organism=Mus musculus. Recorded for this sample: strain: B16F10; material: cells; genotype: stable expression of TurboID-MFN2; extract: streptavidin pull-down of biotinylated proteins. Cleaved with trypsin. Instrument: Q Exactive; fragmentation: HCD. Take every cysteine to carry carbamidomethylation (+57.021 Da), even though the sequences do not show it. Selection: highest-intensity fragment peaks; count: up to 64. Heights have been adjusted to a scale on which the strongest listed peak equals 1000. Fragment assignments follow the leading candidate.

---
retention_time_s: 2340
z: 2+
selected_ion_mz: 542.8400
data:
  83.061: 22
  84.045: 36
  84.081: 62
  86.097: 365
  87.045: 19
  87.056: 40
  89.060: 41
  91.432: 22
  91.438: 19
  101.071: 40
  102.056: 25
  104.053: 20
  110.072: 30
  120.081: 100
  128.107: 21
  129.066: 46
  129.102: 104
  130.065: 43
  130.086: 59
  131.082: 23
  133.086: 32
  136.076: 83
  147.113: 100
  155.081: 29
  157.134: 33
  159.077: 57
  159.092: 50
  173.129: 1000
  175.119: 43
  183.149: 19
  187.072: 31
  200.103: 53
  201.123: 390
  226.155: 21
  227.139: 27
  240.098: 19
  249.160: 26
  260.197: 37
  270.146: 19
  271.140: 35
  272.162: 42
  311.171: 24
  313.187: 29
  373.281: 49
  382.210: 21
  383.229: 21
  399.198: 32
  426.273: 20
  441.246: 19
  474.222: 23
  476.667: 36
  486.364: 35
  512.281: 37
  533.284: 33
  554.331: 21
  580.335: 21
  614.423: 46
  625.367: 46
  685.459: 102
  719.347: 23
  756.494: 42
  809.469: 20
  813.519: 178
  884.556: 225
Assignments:
147.113,y1 +K
260.197,y2 +L
373.281,y3 +L
486.364,y4 +I
614.423,y5 +Q
685.459,y6 +A
756.494,y7 +A
813.519,y8 +G
884.556,y9 +A
201.123,b2 +SL
272.162,b3 +A
129.102,y1-H2O
130.086,y1-NH3
311.171,b4-H2O
382.210,b5-H2O
173.129,a2
129.066,int(AG)
200.103,int(AQ)
271.140,int(AAQ)
313.187,int(AQI)
426.273,int(AQIL)
84.045,immonium Q-NH3
84.081,immonium K-NH3
86.097,immonium L/I
101.071,immonium Q
Best match: SLAGAAQILLK [99%]
Modified residues: none; Molecular formula: C49H89N13O14; Calculated mass: 1083.6652 Da; Precursor error: +0.2 ppm; Observed mass: 1083.665 Da; Order not fixed by the main ion series: S1-L2